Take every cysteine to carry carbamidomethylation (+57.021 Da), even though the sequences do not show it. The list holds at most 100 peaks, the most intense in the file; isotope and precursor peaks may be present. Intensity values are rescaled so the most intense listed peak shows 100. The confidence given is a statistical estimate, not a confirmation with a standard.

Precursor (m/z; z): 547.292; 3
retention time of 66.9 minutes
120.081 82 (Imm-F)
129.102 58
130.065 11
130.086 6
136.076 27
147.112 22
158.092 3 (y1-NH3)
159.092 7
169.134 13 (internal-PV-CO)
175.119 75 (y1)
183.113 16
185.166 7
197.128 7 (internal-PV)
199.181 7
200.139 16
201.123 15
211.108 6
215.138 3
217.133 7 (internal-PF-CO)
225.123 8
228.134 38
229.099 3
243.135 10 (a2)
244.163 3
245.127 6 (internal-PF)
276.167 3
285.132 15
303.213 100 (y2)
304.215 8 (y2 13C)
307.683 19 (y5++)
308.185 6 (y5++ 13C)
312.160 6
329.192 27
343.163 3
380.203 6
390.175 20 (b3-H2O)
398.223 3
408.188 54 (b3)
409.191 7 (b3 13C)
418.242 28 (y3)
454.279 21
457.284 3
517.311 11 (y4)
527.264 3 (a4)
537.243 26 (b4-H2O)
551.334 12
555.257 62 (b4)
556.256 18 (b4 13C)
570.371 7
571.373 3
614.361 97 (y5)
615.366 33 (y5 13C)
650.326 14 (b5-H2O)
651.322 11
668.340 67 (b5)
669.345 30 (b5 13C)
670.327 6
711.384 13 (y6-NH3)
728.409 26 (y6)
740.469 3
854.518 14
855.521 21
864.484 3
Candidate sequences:
- [Formyl]-EIHFLPFNPVDKR - doubtful, 30%

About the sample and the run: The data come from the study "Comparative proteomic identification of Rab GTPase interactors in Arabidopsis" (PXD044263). This sample is of Arabidopsis thaliana origin. Protease used: trypsin. The instrument was Q Exactive.